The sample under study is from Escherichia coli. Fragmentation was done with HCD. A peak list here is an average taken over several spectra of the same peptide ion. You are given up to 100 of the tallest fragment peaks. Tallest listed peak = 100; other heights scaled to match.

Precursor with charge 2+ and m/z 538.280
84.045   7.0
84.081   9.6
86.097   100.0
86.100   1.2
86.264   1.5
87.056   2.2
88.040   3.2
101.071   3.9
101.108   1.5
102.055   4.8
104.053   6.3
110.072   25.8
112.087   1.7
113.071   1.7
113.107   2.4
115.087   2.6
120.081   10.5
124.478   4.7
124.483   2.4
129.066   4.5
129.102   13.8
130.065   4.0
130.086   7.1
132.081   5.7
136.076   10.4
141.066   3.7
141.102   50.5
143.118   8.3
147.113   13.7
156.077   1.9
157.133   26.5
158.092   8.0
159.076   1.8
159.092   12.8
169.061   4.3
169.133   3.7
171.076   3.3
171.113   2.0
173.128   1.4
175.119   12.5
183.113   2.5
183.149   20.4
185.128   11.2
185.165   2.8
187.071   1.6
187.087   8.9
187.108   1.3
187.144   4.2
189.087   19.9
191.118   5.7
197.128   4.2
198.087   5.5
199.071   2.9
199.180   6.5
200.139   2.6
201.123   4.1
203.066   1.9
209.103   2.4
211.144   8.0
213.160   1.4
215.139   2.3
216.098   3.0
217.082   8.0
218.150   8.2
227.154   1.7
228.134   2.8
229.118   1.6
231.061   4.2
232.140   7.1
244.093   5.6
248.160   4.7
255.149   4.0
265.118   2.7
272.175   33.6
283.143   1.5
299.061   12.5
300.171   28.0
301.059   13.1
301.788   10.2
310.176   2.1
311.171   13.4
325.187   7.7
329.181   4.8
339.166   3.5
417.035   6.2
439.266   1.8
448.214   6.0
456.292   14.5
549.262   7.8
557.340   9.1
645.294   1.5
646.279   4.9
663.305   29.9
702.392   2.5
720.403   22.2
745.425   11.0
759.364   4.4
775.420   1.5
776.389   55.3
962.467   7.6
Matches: {"IWLNTSEGR": "99%"}
Molecular formula: C47H74N14O15 | Calculated monoisotopic mass: 1074.5458 Da | Backbone bonds with an ion: 7 of 8 | Residues the ladder does not order: S6-E7
Peak labels: 86.10 imm(L/I), 776.39 y7, 272.18 a2, 663.31 y6, 300.17 b2, 311.17 int LNT-H2O, 159.09 imm(W), 175.12 y1, 158.09 y1-NH3, 549.26 y5, 962.47 y8, 232.14 y2, 84.05 imm(E-H2O), 448.21 y4, 646.28 y6-NH3, 102.06 imm(E), 329.18 int LNT, 759.36 y7-NH3, 216.10 y4-NH3 2+, 87.06 imm(N), 112.09 imm(R-NH3), 645.29 y6-H2O